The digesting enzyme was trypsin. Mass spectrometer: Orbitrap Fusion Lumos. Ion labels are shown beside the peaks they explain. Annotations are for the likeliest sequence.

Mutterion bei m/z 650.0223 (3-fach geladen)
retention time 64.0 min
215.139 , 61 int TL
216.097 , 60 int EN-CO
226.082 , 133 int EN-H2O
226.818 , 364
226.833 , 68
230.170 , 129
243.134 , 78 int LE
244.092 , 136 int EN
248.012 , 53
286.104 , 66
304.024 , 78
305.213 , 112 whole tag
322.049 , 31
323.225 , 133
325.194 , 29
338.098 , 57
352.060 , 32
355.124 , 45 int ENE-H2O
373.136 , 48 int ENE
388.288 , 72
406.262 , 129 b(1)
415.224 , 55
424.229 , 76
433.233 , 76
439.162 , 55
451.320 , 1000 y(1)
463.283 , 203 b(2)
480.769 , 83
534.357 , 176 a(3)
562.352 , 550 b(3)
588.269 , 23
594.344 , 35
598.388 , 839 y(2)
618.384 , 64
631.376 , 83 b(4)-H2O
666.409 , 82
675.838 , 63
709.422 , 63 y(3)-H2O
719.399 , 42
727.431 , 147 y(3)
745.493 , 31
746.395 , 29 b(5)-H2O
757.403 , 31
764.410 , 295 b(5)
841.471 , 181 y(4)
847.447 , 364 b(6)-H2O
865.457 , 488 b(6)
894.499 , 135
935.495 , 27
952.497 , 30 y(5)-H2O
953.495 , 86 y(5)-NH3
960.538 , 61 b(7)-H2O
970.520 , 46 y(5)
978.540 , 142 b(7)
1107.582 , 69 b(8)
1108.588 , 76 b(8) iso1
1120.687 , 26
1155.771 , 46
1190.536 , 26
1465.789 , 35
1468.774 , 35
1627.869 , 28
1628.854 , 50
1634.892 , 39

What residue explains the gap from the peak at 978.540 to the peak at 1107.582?
Peak-to-peak difference 129.042; matches glutamate (E), residue mass 129.043.

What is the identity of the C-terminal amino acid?
Lysine, written K.

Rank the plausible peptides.
[+304.2071]-TGVSN[+0.9840]TLENEFK[+304.2071]
Confidence in the match: 99%